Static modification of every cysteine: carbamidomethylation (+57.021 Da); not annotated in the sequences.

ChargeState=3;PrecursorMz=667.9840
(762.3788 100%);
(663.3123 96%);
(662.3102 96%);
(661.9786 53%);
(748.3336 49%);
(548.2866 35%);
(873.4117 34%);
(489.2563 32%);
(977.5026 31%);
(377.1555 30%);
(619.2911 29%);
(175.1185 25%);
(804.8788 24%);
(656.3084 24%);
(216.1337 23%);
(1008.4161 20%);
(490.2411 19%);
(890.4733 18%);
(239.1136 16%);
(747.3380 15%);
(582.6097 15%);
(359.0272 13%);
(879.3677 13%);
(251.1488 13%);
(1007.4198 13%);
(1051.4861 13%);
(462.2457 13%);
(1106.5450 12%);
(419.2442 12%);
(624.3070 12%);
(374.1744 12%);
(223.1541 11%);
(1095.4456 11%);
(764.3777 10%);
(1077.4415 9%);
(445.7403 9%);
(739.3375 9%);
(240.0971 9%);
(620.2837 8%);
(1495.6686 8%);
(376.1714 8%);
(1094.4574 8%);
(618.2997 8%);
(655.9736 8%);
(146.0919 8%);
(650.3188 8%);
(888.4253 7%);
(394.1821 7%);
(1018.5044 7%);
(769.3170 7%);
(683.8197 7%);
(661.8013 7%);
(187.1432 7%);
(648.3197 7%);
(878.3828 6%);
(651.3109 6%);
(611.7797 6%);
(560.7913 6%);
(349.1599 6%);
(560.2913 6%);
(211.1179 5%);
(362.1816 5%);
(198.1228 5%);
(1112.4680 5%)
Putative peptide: QQHIEEMESKVDEMIR [99%]
Chemical formula: C82H136N24O30S2; Protein: Ribonuclease Y (rny, A0ABN3Z8I5); Taxon: Bacillus atrophaeus; Measured neutral mass: 2000.930 Da
Peaks accounted for: 175.12: y1 | 198.12: internal-SK-H2O | 216.13: internal-SK | 223.15: internal-HI-CO | 239.11: b2-H2O | 240.10: b2-NH3 | 251.15: internal-HI | 374.17: b6-H2O^2 | 376.17: b3-H2O | 377.16: b3-NH3 | 394.18: b3 | 419.24: y3 | 445.74: y7^2 | 489.26: y8^2 | 490.24: b4-NH3 | 548.29: y4 | 582.61: y14^3 | 611.78: b10-H2O^2 | 618.30: b5-H2O | 619.29: y10^2 | 661.80: b11-NH3^2 | 661.98: precursor-H2O^3 | 662.31: precursor-NH3^3 | 663.31: y5 | 683.82: y11^2 | 739.34: y12-H2O^2 | 747.34: b6-H2O | 748.33: y12^2 | 762.38: y6 | 804.88: y13^2 | 873.41: y14^2 | 878.38: b7-H2O | 879.37: b7-NH3 | 890.47: y7 | 977.50: y8 | 1007.42: b8-H2O | 1008.42: b8-NH3 | 1094.46: b9-H2O | 1095.45: b9-NH3 | 1106.55: y9 | 1112.47: b9 | 1495.67: y12

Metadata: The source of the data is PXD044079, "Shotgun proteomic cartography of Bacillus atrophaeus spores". The biological material was derived from Bacillus atrophaeus ATCC 9372. Sample conditions: strain: ATCC 9372; material: spores; extract: SDS-PAGE single band, trypsin digest. The digestion used trypsin. Instrument used: Q Exactive HF.